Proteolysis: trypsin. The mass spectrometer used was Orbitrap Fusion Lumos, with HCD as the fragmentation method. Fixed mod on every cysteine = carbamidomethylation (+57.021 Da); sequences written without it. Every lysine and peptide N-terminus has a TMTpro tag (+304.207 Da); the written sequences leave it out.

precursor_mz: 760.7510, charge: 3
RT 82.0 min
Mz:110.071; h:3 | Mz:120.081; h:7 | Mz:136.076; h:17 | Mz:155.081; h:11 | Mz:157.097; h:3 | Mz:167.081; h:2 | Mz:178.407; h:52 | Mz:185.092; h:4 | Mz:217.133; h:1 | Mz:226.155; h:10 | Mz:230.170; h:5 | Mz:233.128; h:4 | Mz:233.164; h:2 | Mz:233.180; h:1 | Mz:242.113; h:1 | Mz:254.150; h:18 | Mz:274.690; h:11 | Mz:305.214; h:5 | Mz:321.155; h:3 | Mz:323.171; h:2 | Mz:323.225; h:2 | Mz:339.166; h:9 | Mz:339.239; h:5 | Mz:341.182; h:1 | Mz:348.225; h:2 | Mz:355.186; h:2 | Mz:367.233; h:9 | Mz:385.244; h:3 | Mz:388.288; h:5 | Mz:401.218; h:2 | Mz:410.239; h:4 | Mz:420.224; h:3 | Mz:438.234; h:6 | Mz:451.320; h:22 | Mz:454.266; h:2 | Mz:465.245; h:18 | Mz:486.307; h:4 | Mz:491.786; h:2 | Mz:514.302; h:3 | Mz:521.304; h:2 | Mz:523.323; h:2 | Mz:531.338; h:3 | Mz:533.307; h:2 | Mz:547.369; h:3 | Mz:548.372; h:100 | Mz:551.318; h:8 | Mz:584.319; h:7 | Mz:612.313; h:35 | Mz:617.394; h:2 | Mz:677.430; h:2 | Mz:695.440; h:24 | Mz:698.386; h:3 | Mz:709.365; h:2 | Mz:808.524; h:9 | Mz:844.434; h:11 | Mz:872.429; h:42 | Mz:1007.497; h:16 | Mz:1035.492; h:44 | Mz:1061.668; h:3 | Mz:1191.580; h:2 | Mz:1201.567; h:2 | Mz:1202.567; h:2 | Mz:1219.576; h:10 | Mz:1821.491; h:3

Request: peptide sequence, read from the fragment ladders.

Precursor: m/z 760.7510; charge: 3+; neutral mass: 2279.231 Da.

Stepping through the y ions from the C-terminus, beginning from water plus a proton (19.018):
y1 451.320: +432.302 = K(+304.21)
y2 548.372: +97.052 = P
y3 695.440: +147.068 = F
y4 808.524: +113.084 = L/I
y? 1061.668: +253.144 = a gap, perhaps P + R
Gap from the last y ion to MH+: 1218.57 = an unassigned stretch

Reading from the N-terminal end, the b series starts at a proton (1.007):
b1 465.245: +464.238 = C(+57.02) with the terminal +304.21
b2 612.313: +147.068 = F
b3 709.365: +97.052 = P
b4 872.429: +163.064 = Y
b5 1035.492: +163.063 = Y
b7 1219.576: +184.084 = a gap, perhaps P + S

That gives CFPYY[184.084 Da][253.144 Da]LFPK; these steps do not settle the rest. L stands for leucine or isoleucine, which have the same mass.

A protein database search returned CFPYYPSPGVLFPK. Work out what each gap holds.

184.084: PS, 184.085 by calculation
253.144: PGV, 253.143 by calculation
The peptide's calculated mass is 2279.231 Da.

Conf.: 99%
Fragment ions: 451.320 -> y1; 548.372 -> y2; 274.690 -> y2²⁺; 695.440 -> y3; 348.225 -> y3²⁺; 808.524 -> y4; 1061.668 -> y7; 531.338 -> y7²⁺; 465.245 -> b1; 612.313 -> b2; 709.365 -> b3; 872.429 -> b4; 1035.492 -> b5; 1219.576 -> b7; 677.430 -> y3-H2O; 1201.567 -> b7-H2O; 584.319 -> a2; 844.434 -> a4; 1007.497 -> a5; 1191.580 -> a7; 155.081 -> internal PG; 157.097 -> internal GV; 167.081 -> internal PS-H2O; 185.092 -> internal PS; 242.113 -> internal SPG; 254.150 -> internal PGV; 339.166 -> internal PSPG; 341.182 -> internal SPGV; 367.233 -> internal PGVL; 438.234 -> internal PSPGV; 514.302 -> internal PGVLF; 551.318 -> internal PSPGVL; 120.081 -> imm(F); 136.076 -> imm(Y); 305.214 -> cleaved tag; 1202.567 -> b7-H2O isotope